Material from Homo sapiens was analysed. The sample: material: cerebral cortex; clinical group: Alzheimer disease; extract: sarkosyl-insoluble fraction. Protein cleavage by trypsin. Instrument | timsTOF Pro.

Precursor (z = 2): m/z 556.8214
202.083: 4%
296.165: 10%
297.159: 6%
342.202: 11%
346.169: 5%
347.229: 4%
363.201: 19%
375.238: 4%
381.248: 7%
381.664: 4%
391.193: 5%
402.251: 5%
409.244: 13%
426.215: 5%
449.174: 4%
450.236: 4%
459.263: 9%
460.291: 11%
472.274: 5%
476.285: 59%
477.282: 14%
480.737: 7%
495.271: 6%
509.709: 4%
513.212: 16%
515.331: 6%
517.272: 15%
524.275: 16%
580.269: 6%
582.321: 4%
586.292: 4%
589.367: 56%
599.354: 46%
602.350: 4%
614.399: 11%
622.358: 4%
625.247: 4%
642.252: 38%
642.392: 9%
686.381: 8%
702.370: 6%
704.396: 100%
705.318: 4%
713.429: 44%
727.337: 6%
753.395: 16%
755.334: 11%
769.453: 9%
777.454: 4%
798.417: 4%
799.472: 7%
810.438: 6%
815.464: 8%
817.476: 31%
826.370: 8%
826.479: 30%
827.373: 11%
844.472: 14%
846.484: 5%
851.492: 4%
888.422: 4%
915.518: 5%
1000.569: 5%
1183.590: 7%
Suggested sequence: (pyro)-EAILDIITSR, probability 75%
Labelled peaks: 296.165: b3+, 342.202: internal ILD, 346.169: y3-NH3+, 363.201: y3+, 409.244: b4+, 459.263: y4-NH3+, 476.285: y4+, 524.275: b5+, 589.367: y5+, 686.381: y6-H2O+, 704.396: y6+, 799.472: y7-H2O+, 817.476: y7+, 851.492: b8+